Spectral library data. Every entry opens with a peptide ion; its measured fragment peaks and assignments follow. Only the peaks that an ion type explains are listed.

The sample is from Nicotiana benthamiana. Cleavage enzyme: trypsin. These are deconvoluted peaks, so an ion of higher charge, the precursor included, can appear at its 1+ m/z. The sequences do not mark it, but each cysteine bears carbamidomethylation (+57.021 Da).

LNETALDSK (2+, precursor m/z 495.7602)
(102.055,4) (imm. E)
(129.102,18) (y_1-H2O+)
(130.086,5) (y_1-NH3+)
(147.113,17) (y_1+)
(200.139,16) (a_2+)
(211.108,29) (b_2-NH3+)
(216.134,6) (y_2-H2O+)
(228.134,57) (b_2+)
(234.145,61) (y_2+)
(244.092,14) (int NE)
(340.150,8) (b_3-NH3+)
(349.171,32) (y_3+)
(357.177,10) (b_3+)
(441.197,6) (b_4-NH3+)
(462.256,25) (y_4+)
(512.235,4) (b_5-NH3+)
(533.292,65) (y_5+)
(616.332,6) (y_6-H2O+)
(634.340,68) (y_6+)
(745.372,24) (y_7-H2O+)
(763.382,100) (y_7+)
(859.418,4) (y_8-H2O+)
(860.399,28) (y_8-NH3+)
(877.425,100) (y_8+)
Assignment confidence: 99%

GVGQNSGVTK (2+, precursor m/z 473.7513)
(101.071,5) (imm. Q)
(129.102,100) (a_2+)
(130.086,4) (y_1-NH3+)
(147.113,16) (y_1+)
(157.097,26) (b_2+)
(158.093,2) (int GQ-CO)
(173.128,5) (int VT-CO)
(186.087,10) (int GQ)
(201.123,7) (int VT)
(214.119,5) (b_3+)
(248.160,12) (y_2+)
(404.251,4) (y_4+)
(464.743,7) (precursor-H2O++)
(491.283,5) (y_5+)
(543.253,2) (b_6+)
(605.326,34) (y_6+)
(716.363,3) (y_7-NH3+)
(733.390,8) (y_7+)
(772.397,3) (y_8-H2O+)
(773.381,19) (y_8-NH3+)
(790.404,81) (y_8+)
Assignment confidence: 99%